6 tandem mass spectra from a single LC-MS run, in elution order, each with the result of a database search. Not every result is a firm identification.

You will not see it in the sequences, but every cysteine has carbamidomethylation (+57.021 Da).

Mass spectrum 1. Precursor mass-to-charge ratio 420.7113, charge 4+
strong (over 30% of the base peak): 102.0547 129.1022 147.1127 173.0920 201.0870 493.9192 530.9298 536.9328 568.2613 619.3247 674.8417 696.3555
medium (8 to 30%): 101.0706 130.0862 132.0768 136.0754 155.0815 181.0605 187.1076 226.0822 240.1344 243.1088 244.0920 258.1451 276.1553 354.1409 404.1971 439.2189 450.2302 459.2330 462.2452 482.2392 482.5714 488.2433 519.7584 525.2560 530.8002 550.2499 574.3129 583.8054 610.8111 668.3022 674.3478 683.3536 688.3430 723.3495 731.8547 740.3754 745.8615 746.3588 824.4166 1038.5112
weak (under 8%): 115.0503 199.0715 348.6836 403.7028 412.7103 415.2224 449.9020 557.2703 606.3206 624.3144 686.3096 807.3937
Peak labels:
y1	147.1127
y2	276.1553
y3	439.2189
y4	568.2613
y5	696.3555
y5 2+	348.6836
y6	824.4166
y6 2+	412.7103
y7 2+	462.2452
y8	1038.5112
y8 2+	519.7584
y9 2+	583.8054
y10 2+	619.3247
y11 2+	683.3536
y12 2+	740.3754
y12 3+	493.9192
y13 3+	536.9328
b2	201.0870
y1-H2O	129.1022
y1-NH3	130.0862
y2-H2O	258.1451
y4-H2O	550.2499
y6-NH3	807.3937
y6-H2O 2+	403.7028
y6-NH3 2+	404.1971
y10-NH3 2+	610.8111
y11-H2O 2+	674.3478
y11-NH3 2+	674.8417
b6-H2O	624.3144
a2	173.0920
internal-EN-H2O	226.0822
internal-NQ	243.1088
internal-EN	244.0920
imm Q	101.0706
imm E	102.0547
imm Y	136.0754
Proposed peptide: AENQAKDVQKEYEK (prob. 0.99)
Chemical formula: C71H114N20O27 | Species: Homo sapiens | Precursor neutral mass: 1678.816 Da | Order taken from the database: none

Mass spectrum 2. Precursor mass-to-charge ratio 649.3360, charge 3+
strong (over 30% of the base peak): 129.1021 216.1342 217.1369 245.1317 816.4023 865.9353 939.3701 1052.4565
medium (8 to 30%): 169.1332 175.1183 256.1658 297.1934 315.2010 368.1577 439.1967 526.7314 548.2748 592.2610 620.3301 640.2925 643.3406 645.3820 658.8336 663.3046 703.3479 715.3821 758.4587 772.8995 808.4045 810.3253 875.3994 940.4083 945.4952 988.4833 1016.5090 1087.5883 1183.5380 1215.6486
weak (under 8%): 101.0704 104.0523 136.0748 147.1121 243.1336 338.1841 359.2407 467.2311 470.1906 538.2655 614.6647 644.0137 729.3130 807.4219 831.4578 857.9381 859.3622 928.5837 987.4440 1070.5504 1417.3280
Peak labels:
y1	175.1183
y3	359.2407
y6	703.3479
y9	1016.5090
y12 2+	658.8336
y13 2+	715.3821
y14 2+	772.8995
y15 2+	816.4023
y16 2+	865.9353
b2	216.1342
b3	315.2010
b3-H2O	297.1934
prec-H2O 3+	643.3406
imm Q	101.0704
Proposed peptide: SKVSDLTQAANKN(deam)NDALR (prob. 0.50) or SKVSDLTQAANKNN(deam)DALR (prob. 0.35) or SKVSDLTQAAN(deam)KNNDALR (prob. 0.10)
The peaks do not settle the modification site.
Species: Homo sapiens | Precursor neutral mass: 1944.986 Da

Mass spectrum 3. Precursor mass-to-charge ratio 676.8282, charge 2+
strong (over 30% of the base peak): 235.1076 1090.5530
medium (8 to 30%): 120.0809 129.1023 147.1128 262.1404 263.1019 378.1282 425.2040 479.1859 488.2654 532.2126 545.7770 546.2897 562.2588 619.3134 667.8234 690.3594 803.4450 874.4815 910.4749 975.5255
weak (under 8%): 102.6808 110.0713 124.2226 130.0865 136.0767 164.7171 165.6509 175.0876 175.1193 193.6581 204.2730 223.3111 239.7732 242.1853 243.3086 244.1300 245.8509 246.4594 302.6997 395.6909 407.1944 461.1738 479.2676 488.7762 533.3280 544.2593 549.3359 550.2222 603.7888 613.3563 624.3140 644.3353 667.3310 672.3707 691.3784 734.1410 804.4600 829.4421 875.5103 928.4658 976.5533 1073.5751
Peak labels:
y1	147.1128
y2	262.1404
y3	425.2040
y4	562.2588
y5	690.3594
y6	803.4450
y7	874.4815
y8	975.5255
y8 2+	488.2654
y9	1090.5530
y9 2+	545.7770
y10 2+	619.3134
b2	263.1019
b3	378.1282
b4	479.1859
b5	550.2222
b8	928.4658
y1-H2O	129.1023
y1-NH3	130.0865
y2-H2O	244.1300
y3-H2O	407.1944
y4-H2O	544.2593
y8-H2O 2+	479.2676
b4-H2O	461.1738
b5-H2O	532.2126
a2	235.1076
prec-H2O 2+	667.8234
internal-LK	242.1853
imm H	110.0713
imm F	120.0809
imm Y	136.0767
Proposed peptide: DFDTALKHYDK (prob. 0.99)
Chemical formula: C61H89N15O20 | Species: Homo sapiens | Precursor neutral mass: 1351.642 Da | Order taken from the database: none

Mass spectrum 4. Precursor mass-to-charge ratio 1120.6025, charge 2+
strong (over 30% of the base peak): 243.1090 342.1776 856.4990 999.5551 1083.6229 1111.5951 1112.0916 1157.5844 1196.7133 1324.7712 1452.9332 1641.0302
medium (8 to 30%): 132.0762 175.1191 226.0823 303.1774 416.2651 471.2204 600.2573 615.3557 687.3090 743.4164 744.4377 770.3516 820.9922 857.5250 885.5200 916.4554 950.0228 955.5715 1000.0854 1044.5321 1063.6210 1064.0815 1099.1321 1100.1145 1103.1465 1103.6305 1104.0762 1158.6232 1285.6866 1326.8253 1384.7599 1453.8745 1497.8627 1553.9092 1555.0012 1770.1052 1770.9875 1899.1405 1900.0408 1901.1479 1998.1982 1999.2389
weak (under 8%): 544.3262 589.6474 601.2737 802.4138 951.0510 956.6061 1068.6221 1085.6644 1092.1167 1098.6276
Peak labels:
y1	175.1191
y2	303.1774
y3	416.2651
y4	544.3262
y5	615.3557
y6	743.4164
y7	856.4990
y8	955.5715
y9	1083.6229
y10	1196.7133
y11	1324.7712
y13	1553.9092
y16 2+	950.0228
y17 2+	999.5551
b2	243.1090
b3	342.1776
b4	471.2204
b5	600.2573
b10	1157.5844
b2-NH3	226.0823
prec-H2O 2+	1111.5951
prec-NH3 2+	1112.0916
Proposed peptide: NQVEESTKQIQVLQAQLQR (prob. 0.99)
Chemical formula: C94H162N30O33 | Species: Homo sapiens | Precursor neutral mass: 2239.190 Da | Order taken from the database: N1-Q2, T7-K8

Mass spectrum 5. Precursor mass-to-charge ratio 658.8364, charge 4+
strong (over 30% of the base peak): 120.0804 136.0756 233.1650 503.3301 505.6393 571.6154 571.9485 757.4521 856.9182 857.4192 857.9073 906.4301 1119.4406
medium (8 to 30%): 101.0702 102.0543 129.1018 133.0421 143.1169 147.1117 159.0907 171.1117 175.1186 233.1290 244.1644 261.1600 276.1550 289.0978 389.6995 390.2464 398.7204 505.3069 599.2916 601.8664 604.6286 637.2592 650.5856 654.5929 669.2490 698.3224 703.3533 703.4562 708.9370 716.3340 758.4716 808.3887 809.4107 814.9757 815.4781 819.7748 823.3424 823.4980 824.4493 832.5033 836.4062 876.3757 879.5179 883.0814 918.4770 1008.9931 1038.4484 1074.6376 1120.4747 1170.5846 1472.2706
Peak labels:
y1	175.1186
y3	390.2464
y4	503.3301
y6	703.4562
y7	832.5033
y9	1074.6376
y10 2+	601.8664
y12 2+	708.9370
y13 2+	757.4521
y13 3+	505.3069
y14 2+	814.9757
b6	716.3340
b7	876.3757
b9	1119.4406
y7-NH3	815.4781
b6-H2O	698.3224
a1	102.0543
prec-NH3 4+	654.5929
y13 3+ 13C	505.6393
Proposed peptide: EDSRDLCQDPTIKELESIISKR (prob. 0.90)
Chemical formula: C109H186N32O41S | Species: Homo sapiens | Precursor neutral mass: 2631.316 Da | Order taken from the database: E1-L6, T11-I12, E14-L15, S17-I18, S20-K21

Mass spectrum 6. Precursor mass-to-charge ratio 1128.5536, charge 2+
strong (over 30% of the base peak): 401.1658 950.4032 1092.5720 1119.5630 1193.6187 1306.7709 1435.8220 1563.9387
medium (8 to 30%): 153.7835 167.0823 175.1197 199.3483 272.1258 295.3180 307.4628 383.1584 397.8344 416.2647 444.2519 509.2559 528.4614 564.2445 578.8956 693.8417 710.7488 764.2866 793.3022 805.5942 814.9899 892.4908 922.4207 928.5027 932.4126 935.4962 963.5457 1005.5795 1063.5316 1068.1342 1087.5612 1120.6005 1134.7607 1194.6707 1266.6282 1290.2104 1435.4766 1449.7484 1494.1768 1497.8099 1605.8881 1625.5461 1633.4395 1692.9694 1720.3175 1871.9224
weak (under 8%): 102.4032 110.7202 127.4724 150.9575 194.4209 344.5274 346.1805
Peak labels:
y1	175.1197
y3	416.2647
y9	1092.5720
y10	1193.6187
b3	272.1258
b4	401.1658
b8	950.4032
y18-NH3 2+	1063.5316
b2-H2O	167.0823
b4-H2O	383.1584
b8-H2O	932.4126
prec-H2O 2+	1119.5630
Proposed peptide: (ac)-AASEYEKEITSLQNSFQLR (prob. 0.90)
Chemical formula: C98H154N26O35 | Species: Homo sapiens | Precursor neutral mass: 2255.093 Da | Order taken from the database: A1-S3, Y5-E8, S11-F16, Q17-L18

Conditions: The sample derives from Homo sapiens. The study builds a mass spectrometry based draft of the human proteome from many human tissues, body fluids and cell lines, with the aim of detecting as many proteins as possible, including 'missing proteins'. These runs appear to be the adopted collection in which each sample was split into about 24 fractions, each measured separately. Digest: trypsin. Fragmentation was done with HCD.